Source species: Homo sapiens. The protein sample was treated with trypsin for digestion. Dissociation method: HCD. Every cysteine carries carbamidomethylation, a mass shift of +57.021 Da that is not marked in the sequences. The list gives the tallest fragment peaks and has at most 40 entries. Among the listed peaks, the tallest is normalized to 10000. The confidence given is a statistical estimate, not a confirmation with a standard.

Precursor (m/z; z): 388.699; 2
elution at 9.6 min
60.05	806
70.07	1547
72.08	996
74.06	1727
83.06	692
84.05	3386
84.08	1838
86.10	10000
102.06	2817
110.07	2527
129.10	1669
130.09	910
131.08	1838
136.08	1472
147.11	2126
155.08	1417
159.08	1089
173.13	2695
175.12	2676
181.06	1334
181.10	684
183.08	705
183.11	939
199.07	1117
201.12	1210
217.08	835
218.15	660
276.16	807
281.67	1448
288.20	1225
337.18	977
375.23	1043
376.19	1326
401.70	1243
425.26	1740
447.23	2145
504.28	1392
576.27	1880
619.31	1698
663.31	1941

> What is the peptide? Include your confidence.
LSEASGGR
Posterior probability: 0.99

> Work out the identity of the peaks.
60.05 immonium S, 84.05 immonium E-H2O, 86.10 immonium L/I, 102.06 immonium E, 173.13 a2, 175.12 y1, 183.11 b2-H2O, 201.12 b2, 376.19 y4, 447.23 y5, 576.27 y6, 663.31 y7

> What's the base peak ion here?
Peak m/z 86.10 -> immonium L/I: the immonium ion of leucine or isoleucine.

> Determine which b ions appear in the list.
b2.

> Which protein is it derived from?
Zinc finger CCCH domain-containing protein 15 (ZC3H15, Q8WU90), residues 367 to 374.